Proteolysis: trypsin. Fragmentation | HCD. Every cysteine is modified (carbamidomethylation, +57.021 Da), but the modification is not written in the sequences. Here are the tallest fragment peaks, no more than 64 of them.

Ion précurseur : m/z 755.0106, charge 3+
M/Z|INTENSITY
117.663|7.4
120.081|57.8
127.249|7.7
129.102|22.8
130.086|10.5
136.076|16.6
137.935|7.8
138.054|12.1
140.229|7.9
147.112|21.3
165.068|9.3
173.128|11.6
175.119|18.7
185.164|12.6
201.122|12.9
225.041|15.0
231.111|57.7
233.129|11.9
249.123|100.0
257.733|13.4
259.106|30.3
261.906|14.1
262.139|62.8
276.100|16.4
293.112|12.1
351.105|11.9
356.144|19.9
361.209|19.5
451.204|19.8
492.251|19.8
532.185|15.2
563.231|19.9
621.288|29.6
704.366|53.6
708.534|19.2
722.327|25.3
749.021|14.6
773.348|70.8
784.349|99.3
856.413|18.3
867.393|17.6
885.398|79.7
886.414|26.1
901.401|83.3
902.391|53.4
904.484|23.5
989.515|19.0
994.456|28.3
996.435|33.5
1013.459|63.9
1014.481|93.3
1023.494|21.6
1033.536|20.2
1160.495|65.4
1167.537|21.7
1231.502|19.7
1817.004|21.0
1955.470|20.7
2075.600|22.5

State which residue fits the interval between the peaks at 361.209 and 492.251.
The distance between the peaks is 131.042, which fits the residue mass of methionine (M), 131.040.

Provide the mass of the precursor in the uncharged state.
2262.010 Da, found by subtracting 1.00728 from the m/z and multiplying the difference by 3.

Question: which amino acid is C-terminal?
The residue is lysine (K).

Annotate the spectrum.
249.123 is a2, 784.349 is y6, 1014.481 is b9-H2O, 901.401 is b8-H2O, 885.398 is y7, 773.348 is b7-H2O, 1160.495 is y9, 1013.459 is y8, 262.139 is y2, 120.081 is imm F, 902.391 is b8-NH3, 996.435 is y8-NH3, 259.106 is b2-H2O, 621.288 is y5, 129.102 is y1-H2O, 1167.537 is y10-CH4SO, 147.112 is y1, 451.204 is b8-H2O++, 492.251 is y4, 361.209 is y3, 867.393 is y7-H2O, 136.076 is imm Y, 276.100 is internal M[+15.9949]Q, 293.112 is internal YE, 130.086 is y1-NH3

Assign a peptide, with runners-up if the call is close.
#1 EFGDDKVQLAM[+15.9949]QTYEMVDK [almost certain, 99%]

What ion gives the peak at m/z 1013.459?
The ion y8 accounts for m/z 1013.459: the last 8 residues (QTYEMVDK), charge 1+.

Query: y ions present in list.
y1, y2, y3, y4, y5, y6, y7, y8 and y9.

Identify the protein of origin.
Inhibitor of growth protein 4 (ING4, Q9UNL4), residues 77 to 95.